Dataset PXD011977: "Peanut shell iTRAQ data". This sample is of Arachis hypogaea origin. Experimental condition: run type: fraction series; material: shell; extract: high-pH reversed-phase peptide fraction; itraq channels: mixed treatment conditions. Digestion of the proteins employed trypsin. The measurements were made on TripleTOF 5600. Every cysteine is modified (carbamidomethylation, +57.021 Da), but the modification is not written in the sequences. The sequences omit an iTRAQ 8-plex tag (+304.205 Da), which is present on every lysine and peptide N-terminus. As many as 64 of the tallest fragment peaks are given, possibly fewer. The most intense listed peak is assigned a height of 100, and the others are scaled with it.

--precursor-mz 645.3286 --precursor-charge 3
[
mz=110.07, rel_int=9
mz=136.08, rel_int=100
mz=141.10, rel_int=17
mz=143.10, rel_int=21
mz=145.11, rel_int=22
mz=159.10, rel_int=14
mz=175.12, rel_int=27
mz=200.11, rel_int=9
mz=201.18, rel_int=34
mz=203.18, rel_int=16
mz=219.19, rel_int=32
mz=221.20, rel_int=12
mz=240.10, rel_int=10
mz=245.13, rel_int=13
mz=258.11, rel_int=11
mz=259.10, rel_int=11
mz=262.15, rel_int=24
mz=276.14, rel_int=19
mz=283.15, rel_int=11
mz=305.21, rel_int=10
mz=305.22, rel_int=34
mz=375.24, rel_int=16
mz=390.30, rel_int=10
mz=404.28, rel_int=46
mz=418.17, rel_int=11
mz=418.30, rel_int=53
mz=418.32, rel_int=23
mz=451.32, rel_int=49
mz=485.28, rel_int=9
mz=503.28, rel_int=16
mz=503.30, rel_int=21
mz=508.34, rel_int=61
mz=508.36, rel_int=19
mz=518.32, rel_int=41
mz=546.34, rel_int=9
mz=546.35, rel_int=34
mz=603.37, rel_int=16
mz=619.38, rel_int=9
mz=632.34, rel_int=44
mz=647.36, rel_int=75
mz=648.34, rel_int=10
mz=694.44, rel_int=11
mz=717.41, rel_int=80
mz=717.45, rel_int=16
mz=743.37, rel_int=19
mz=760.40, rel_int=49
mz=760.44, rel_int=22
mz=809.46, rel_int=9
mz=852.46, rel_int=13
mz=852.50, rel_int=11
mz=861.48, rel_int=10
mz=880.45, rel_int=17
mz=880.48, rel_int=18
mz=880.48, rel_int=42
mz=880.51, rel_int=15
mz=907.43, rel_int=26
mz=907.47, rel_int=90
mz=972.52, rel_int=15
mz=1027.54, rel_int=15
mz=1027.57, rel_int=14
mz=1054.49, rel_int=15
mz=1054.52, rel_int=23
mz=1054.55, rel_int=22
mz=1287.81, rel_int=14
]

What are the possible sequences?
LQGNYFFQEQLSR - secure

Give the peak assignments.
136.08  imm(Y)
175.12  y1
262.15  y2
276.14  int. FQ
305.21  whole tag
390.30  a1
418.30  b1
485.28  y4-18
503.30  y4
546.35  b2
603.37  b3
632.34  y5
717.41  b4
743.37  y6-17
760.40  y6
880.48  b5
907.47  y7
1027.57  b6
1054.52  y8

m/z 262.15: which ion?
Identity of m/z 262.15: y2 - the last 2 residues (SR), charge 1+.

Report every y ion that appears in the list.
y1, y2, y4, y5, y6, y7 and y8.